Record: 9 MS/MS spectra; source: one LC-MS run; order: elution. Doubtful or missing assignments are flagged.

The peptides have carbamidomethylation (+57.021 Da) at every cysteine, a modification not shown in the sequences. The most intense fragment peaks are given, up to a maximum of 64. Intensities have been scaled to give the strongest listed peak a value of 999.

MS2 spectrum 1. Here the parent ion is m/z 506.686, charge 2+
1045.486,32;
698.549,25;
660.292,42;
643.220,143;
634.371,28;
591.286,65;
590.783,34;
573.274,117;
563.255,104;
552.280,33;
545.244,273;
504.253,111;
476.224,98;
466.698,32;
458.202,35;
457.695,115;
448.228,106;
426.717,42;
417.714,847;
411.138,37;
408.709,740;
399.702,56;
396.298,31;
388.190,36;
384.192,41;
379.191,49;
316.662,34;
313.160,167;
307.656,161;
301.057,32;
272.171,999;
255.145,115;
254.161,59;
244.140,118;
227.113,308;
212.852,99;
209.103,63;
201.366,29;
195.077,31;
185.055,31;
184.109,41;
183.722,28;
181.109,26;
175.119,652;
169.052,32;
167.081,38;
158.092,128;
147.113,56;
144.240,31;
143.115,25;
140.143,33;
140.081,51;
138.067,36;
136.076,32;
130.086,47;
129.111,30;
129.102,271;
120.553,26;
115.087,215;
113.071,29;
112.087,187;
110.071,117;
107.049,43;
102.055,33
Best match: SRS(+79.97)YS(+79.97)PR (very likely, 85%); alternatively S(+79.97)RSYS(+79.97)PR (long shot, 10%)
The fragments leave the site open.
Labelled peaks, taking the likeliest candidate: 112.087 immonium R-NH3, 136.076 immonium Y, 158.092 y1-NH3, 175.119 y1, 227.113 b2-NH3, 244.140 b2, 254.161 y2-H2O, 255.145 y2-NH3, 272.171 y2, 313.160 b3-H3PO4, 411.138 b3, 457.695 prec-H3PO4^2+, 476.224 b4-H3PO4, 504.253 y4-H3PO4, 643.220 b5-H3PO4

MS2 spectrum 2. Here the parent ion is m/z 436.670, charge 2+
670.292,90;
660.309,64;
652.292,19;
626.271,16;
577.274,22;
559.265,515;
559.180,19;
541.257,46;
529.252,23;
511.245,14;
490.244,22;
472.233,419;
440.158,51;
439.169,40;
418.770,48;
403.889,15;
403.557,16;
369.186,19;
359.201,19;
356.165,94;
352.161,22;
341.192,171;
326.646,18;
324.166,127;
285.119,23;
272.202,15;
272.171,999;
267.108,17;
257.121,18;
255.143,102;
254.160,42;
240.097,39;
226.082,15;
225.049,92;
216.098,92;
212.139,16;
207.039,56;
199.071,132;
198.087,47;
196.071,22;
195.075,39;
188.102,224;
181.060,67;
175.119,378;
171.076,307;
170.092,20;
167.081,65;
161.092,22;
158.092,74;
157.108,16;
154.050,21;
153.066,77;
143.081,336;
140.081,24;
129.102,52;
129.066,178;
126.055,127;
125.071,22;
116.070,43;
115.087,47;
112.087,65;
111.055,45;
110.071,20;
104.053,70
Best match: NTSMS(+79.97)PR (near certain, 98%)
Labelled peaks: 104.053 immonium M, 112.087 immonium R-NH3, 157.108 y1-H2O, 158.092 y1-NH3, 175.119 y1, 188.102 a2, 198.087 b2-H2O, 199.071 b2-NH3, 216.098 b2, 254.160 y2-H2O, 255.143 y2-NH3, 272.171 y2, 285.119 b3-H2O, 341.192 y3-H3PO4, 439.169 y3, 472.233 y4-H3PO4, 559.265 y5-H3PO4, 660.309 y6-H3PO4

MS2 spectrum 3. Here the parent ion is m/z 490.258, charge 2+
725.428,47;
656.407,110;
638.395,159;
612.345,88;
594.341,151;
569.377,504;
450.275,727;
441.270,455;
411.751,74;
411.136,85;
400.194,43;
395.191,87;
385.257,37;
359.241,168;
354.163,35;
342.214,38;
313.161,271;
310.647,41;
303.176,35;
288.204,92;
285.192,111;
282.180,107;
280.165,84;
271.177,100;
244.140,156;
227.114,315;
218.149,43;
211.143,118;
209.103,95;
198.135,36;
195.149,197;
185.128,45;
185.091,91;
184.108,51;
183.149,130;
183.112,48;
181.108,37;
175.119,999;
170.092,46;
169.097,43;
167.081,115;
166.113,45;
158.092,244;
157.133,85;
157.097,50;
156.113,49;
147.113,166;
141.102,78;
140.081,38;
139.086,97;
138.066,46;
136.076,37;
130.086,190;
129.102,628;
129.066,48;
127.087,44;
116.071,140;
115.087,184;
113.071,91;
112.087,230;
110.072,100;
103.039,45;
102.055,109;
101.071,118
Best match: SRS(+79.97)PLAIR (near certain, 99%)
Labelled peaks: 112.087 immonium R-NH3, 157.133 int(LA-CO), 158.092 y1-NH3, 175.119 y1, 183.149 int(PL-CO), 185.128 int(LA), 211.143 int(PL), 227.114 b2-NH3, 244.140 b2, 271.177 y2-NH3, 282.180 int(PLA), 285.192 y5^2+, 288.204 y2, 313.161 b3-H3PO4, 342.214 y3-NH3, 359.241 y3, 411.136 b3, 441.270 prec-H3PO4^2+, 569.377 y5, 594.341 b6-H3PO4, 638.395 y6-H3PO4

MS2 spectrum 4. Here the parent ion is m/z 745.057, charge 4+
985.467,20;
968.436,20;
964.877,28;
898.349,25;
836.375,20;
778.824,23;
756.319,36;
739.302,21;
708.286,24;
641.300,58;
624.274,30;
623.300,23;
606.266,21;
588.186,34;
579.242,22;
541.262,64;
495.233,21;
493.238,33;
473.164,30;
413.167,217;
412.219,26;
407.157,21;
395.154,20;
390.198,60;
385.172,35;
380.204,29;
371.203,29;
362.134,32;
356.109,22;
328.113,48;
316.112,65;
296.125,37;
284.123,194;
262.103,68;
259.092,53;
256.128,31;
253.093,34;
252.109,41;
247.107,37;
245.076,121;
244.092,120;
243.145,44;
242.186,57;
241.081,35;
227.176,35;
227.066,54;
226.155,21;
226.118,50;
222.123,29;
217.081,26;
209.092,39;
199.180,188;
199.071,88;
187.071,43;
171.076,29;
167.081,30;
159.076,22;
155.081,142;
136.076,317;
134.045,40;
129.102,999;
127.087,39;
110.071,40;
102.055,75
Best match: LLKPGEEPS(+79.97)EYT(+79.97)DEEDTKDHNKQD (toss-up, 55%); alternatively LLKPGEEPSEY(+79.97)T(+79.97)DEEDTKDHNKQD (long shot, 25%); alternatively LLKPGEEPS(+79.97)EY(+79.97)TDEEDTKDHNKQD (long shot, 5%)
The fragments leave the site open.
Labelled peaks, taking the likeliest candidate: 102.055 immonium E, 110.071 immonium H, 134.045 y1, 136.076 immonium Y, 199.180 a2, 227.176 b2, 244.092 y2-H2O, 245.076 y2-NH3, 262.103 y2, 284.123 int(PGE), 316.112 int(GEE), 371.203 int(NKQ), 380.204 int(HNK), 390.198 y3, 412.219 int(KPGE), 413.167 int(PGEE), 493.238 y8^2+, 495.233 int(KDHN), 606.266 y10-H2O^2+, 624.274 y5-NH3, 641.300 y5, 739.302 y6-NH3, 756.319 y6, 778.824 y13-H3PO4^2+, 968.436 y8-NH3, 985.467 y8

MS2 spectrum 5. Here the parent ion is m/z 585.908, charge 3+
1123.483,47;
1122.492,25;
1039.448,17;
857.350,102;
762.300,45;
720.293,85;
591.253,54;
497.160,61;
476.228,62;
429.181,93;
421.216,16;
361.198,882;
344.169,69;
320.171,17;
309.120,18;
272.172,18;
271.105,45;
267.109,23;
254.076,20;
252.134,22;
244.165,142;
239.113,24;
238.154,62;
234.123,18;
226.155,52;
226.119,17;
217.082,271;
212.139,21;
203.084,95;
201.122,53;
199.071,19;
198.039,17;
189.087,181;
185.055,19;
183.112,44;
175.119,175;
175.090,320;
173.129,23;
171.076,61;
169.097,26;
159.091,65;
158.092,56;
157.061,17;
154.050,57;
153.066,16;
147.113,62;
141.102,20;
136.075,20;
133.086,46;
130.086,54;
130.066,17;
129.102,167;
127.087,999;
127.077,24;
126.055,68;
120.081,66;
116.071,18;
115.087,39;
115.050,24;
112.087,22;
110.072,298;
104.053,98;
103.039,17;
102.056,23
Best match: AMSEVTS(+79.97)LHEDDWR (toss-up, 50%); alternatively AMS(+79.97)EVTSLHEDDWR (long shot, 25%); alternatively AMSEVT(+79.97)SLHEDDWR (long shot, 20%)
The fragments leave the site open.
Labelled peaks, taking the likeliest candidate: 102.056 immonium E, 104.053 immonium M, 110.072 immonium H, 112.087 immonium R-NH3, 158.092 y1-NH3, 159.091 immonium W, 173.129 int(VT-CO), 175.090 a2, 175.119 y1, 183.112 int(VT-H2O), 189.087 int(SE-CO), 199.071 int(SE-H2O), 201.122 int(VT), 203.084 b2, 217.082 int(SE), 239.113 int(HE-CO), 267.109 int(HE), 344.169 y2-NH3, 361.198 y2, 429.181 y6^2+, 476.228 y3, 497.160 int(EVTS(+79.97)), 591.253 y4, 720.293 y5, 857.350 y6

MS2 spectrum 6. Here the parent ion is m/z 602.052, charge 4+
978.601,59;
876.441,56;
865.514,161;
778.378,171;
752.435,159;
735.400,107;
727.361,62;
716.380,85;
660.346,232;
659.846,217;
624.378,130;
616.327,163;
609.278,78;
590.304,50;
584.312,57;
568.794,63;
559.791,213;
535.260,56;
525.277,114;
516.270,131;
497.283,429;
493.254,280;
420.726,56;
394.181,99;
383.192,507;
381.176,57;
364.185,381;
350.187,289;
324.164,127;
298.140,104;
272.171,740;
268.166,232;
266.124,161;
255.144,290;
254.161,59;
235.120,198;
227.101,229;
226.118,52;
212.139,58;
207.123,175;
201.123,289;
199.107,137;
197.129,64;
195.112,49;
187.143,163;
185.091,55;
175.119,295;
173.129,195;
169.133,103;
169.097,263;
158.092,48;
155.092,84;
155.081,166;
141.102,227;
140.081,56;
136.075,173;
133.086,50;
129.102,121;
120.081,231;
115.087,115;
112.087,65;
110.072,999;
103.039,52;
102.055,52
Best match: APVPEPGLDLSLS(+79.97)PRPDSPQPR (likely, 75%); alternatively APVPEPGLDLSLSPRPDS(+79.97)PQPR (long shot, 15%)
The fragments leave the site open.
Labelled peaks, taking the likeliest candidate: 102.055 immonium E, 112.087 immonium R-NH3, 141.102 a2, 158.092 y1-NH3, 169.097 b2, 175.119 y1, 254.161 y2-H2O, 255.144 y2-NH3, 268.166 b3, 272.171 y2, 381.176 int(PEPG), 383.192 int(PGLD), 497.283 y4, 516.270 y9-H2O^2+, 525.277 y9^2+, 535.260 y19^4+, 559.791 y10-H3PO4^2+, 584.312 y5, 616.327 y11-H3PO4^2+, 659.846 y12-H3PO4^2+, 660.346 y12-H3PO4^2+ isotope, 716.380 y13-H3PO4^2+, 778.378 y7-H2O, 876.441 b9

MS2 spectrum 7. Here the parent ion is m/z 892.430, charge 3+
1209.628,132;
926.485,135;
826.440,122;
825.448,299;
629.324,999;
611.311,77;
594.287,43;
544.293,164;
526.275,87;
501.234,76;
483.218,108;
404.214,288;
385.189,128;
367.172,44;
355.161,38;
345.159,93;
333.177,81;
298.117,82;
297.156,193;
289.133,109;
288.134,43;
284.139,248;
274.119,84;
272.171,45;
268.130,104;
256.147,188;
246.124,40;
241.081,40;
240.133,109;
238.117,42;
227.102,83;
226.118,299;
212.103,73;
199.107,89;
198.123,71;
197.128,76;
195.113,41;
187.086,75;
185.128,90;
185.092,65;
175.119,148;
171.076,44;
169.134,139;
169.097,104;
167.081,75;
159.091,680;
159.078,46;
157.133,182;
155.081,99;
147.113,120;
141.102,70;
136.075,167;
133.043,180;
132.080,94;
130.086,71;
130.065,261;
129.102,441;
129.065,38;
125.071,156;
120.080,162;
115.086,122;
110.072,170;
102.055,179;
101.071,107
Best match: ALCKAPS(+79.97)VASSWQPWTPVPQAGEK (long shot, 30%); alternatively ALCKAPSVASS(+79.97)WQPWTPVPQAGEK (long shot, 30%); alternatively ALCKAPSVAS(+79.97)SWQPWTPVPQAGEK (long shot, 25%)
The fragments leave the site open.
Labelled peaks, taking the likeliest candidate: 101.071 immonium Q, 102.055 immonium E, 129.102 y1-H2O, 130.086 y1-NH3, 133.043 immonium C(cam), 147.113 y1, 157.133 a2, 159.091 immonium W, 185.128 b2, 297.156 int(PQA), 333.177 y3, 345.159 b3, 385.189 int(PWT), 404.214 y4, 483.218 int(PQAGE), 526.275 b5-H2O, 544.293 b5, 611.311 y6-H2O, 629.324 y6, 825.448 y8, 926.485 y9, 1209.628 y11

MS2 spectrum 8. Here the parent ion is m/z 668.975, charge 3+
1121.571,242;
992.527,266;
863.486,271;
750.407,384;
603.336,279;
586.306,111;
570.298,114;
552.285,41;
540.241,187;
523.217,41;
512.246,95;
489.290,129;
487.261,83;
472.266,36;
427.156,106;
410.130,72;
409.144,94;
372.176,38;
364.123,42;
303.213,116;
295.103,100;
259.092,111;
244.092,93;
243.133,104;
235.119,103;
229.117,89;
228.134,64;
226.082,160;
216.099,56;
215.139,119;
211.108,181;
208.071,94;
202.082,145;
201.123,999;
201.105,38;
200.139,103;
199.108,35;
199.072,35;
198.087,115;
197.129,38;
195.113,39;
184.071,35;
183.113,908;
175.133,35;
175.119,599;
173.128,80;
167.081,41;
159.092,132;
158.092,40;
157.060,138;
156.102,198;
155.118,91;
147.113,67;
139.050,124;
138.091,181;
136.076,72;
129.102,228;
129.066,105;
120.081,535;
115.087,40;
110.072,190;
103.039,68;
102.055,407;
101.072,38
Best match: EVSS(+79.97)SSNLEEIFNWKR (long shot, 35%); alternatively EVS(+79.97)SSSNLEEIFNWKR (long shot, 25%); alternatively EVSSS(+79.97)SNLEEIFNWKR (long shot, 25%); alternatively EVSSSS(+79.97)NLEEIFNWKR (long shot, 10%)
The fragments leave the site open.
Labelled peaks, taking the likeliest candidate: 102.055 a1, 120.081 immonium F, 158.092 y1-NH3, 159.092 immonium W, 175.119 y1, 184.071 int(SN-H2O), 200.139 int(NL-CO), 201.123 a2, 202.082 int(SN), 211.108 b2-H2O, 215.139 int(LE-CO), 228.134 int(NL), 229.117 b2, 243.133 int(LE), 259.092 int(EE), 303.213 y2, 372.176 int(LEE), 472.266 y3-NH3, 489.290 y3, 552.285 y8-H2O^2+, 586.306 y4-NH3, 603.336 y4, 750.407 y5, 863.486 y6, 992.527 y7, 1121.571 y8

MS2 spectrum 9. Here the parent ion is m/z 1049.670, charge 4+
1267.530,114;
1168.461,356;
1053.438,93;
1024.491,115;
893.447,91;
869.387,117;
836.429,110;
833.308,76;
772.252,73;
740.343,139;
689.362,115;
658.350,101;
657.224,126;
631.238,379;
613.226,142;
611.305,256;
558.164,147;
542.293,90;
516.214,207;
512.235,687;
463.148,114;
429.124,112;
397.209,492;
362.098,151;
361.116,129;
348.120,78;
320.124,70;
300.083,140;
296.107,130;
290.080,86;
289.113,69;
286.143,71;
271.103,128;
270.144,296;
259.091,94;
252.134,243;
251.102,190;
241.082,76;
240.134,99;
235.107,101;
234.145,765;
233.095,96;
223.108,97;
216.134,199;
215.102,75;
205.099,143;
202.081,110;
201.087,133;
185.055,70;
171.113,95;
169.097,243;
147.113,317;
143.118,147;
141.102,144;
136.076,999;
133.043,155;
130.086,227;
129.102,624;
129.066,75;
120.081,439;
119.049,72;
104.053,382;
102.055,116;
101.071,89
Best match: KQLGDFFGMSNSYAECYPATMDDMAVDS(+79.97)DEEVDYSK (very likely, 90%)
Labelled peaks: 101.071 immonium Q, 102.055 immonium E, 104.053 immonium M, 120.081 b2-H2O^2+, 129.102 y1-H2O, 130.086 y1-NH3, 133.043 immonium C(cam), 136.076 immonium Y, 141.102 int(PA-CO), 143.118 int(LG-CO), 147.113 y1, 169.097 int(PA), 171.113 int(LG), 201.087 int(AE), 202.081 int(SN), 205.099 int(TM-CO), 215.102 int(VD), 216.134 y2-H2O, 223.108 int(SY-CO), 233.095 int(TM), 234.145 y2, 235.107 int(YA), 240.134 b2-NH3, 241.082 int(EE-H2O), 251.102 int(SY), 252.134 int(PAT-H2O), 259.091 int(EE), 270.144 int(PAT), 271.103 int(SNS-H2O), 289.113 int(SNS), 290.080 int(EC), 320.124 int(GDF), 348.120 int(TMD), 361.116 int(AEC), 397.209 y3, 463.148 int(TMDD), 512.235 y4, 516.214 int(PATMD), 542.293 b5, 611.305 y5, 631.238 int(PATMDD), 689.362 b6, 740.343 y6, 836.429 b7, 869.387 y7, 893.447 b8, 1024.491 b9, 1053.438 y9-H3PO4, 1168.461 y10-H3PO4, 1267.530 y11-H3PO4

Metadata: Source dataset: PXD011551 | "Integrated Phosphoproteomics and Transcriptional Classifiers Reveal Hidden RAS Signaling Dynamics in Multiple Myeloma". The sample comes from Homo sapiens. Sample details: health: multiple myeloma; strain: MM.1S; extract: phosphopeptide enrichment (Fe3+-IMAC). Proteins were subjected to digestion with trypsin. Fragmentation by HCD; spectra measured on Q Exactive Plus.